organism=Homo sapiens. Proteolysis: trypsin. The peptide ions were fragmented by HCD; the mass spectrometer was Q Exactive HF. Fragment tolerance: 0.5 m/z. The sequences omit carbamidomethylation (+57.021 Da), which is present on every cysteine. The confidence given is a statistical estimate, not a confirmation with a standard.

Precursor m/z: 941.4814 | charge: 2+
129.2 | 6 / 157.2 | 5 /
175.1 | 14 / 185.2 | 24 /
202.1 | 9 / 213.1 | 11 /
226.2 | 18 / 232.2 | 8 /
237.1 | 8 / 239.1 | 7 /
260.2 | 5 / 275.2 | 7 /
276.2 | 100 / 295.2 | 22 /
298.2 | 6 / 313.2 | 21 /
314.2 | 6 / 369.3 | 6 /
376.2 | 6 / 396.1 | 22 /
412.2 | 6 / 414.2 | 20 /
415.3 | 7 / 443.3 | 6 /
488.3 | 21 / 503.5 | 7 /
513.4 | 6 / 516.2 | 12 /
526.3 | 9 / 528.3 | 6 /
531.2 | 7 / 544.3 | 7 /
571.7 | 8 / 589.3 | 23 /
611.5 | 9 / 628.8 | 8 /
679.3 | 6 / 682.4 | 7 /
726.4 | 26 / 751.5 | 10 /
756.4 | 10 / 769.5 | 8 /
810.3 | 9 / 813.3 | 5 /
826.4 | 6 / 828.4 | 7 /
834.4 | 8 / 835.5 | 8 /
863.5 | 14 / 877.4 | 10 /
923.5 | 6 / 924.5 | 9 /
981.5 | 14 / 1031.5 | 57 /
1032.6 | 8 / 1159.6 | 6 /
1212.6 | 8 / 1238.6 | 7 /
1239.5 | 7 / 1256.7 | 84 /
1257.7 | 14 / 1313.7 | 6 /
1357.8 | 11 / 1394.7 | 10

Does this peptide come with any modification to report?
No, nothing to report.

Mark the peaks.
y2 276.2
y11 1256.7
y9 1031.5
y6 726.4
a2 185.2
y5 589.3
y4 488.3
y11 isotope 1257.7
y1 175.1
y7 863.5
y9++ 516.2
y12 1357.8
b2 213.1
b13 1394.7
y11++ 628.8
y9 isotope 1032.6
y15++ 835.5
b8-NH3 834.4
y11-NH3 1239.5
y11-H2O 1238.6
y12++ 679.3
a4 369.3
y10 1159.6
y15-H2O++ 826.4
y1-H2O 157.2

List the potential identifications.
1. VLPSQTPQPAHHTPDTR [near certain]

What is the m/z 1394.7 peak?
You are looking at b13 at m/z 1394.7, which corresponds to the first 13 residues (VLPSQTPQPAHHT), charge 1+.